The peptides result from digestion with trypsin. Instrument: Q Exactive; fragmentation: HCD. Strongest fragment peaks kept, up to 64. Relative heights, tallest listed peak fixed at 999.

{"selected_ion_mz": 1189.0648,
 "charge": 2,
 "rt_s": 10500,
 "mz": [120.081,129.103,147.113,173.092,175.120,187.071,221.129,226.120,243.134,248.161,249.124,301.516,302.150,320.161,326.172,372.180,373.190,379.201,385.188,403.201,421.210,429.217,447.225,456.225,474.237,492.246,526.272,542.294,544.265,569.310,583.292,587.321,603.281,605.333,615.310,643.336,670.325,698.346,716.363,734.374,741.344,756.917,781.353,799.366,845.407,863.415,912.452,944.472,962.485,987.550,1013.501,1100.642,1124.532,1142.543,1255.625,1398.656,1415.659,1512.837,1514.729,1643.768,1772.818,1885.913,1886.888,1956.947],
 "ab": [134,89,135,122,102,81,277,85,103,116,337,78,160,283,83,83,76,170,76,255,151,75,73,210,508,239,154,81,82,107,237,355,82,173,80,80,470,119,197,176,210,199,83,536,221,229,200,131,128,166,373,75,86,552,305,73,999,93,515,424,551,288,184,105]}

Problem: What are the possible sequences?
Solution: TFATALEEVC[Carbamidomethyl]IETIESGFMTK
Assignment confidence: 99%

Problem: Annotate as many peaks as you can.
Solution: y12 (1415.659) | y10 (1142.543) | y15 (1772.818) | y7 (799.366) | y13 (1514.729) | b5-H2O (474.237) | y6 (670.325) | y14 (1643.768) | y9 (1013.501) | b6-H2O (587.321) | b2 (249.124) | y11 (1255.625) | y16 (1885.913) | b3 (320.161) | a2 (221.129) | b4-H2O (403.201) | b5 (492.246) | y5 (583.292) | b8 (863.415) | b8-H2O (845.407) | y8 (912.452) | b7-H2O (716.363) | b7 (734.374) | b6 (605.333) | y3 (379.201) | b3-H2O (302.150) | y4 (526.272) | b4 (421.210) | y1 (147.113) | imm(F) (120.081) | b9-H2O (944.472) | b9 (962.485) | int. AT (173.092) | y2 (248.161) | y17 (1956.947) | int. LE (243.134) | y1-H2O (129.103) | y10-H2O (1124.532) | int. LEE (372.180) | y7-H2O (781.353) | int. VC[Carbamidomethyl]I (373.190)